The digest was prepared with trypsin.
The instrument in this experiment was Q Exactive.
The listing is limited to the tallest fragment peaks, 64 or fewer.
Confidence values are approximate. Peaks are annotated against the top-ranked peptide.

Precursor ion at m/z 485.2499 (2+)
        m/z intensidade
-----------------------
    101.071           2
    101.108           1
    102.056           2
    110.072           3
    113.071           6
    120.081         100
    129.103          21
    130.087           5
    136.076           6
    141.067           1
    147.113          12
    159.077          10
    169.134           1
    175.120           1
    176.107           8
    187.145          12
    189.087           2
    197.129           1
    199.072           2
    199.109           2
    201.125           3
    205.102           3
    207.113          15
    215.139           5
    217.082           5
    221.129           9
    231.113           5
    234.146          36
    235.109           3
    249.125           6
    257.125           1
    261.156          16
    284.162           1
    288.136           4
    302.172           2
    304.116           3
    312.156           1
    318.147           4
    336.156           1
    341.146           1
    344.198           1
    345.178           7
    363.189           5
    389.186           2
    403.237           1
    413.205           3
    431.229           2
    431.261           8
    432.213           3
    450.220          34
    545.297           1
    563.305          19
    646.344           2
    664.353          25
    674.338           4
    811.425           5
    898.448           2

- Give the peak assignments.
  147.113: y1 | 234.146: y2 | 363.189: y3 | 450.220: y4 | 563.305: y5 | 664.353: y6 | 811.425: y7 | 898.448: y8 | 159.077: b2 | 129.103: y1-18 | 130.087: y1-17 | 345.178: y3-18 | 432.213: y4-18 | 545.297: y5-18 | 646.344: y6-18 | 141.067: b2-18 | 288.136: b3-18 | 389.186: b4-18 | 187.145: TI-28 internal | 189.087: SE-28 internal | 197.129: TI-18 internal | 199.072: SE-18 internal | 201.125: IS internal | 207.113: SF-28 internal | 215.139: TI internal | 217.082: SE internal | 221.129: FT-28 internal | 231.113: FT-18 internal | 235.109: SF internal | 249.125: FT internal | 284.162: TIS-18 internal | 302.172: TIS internal | 304.116: SES internal | 318.147: SFT-18 internal | 336.156: SFT internal | 101.108: imm(K) | 102.056: imm(E) | 120.081: imm(F)

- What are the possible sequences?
  ASFTISESK (prob. 0.99)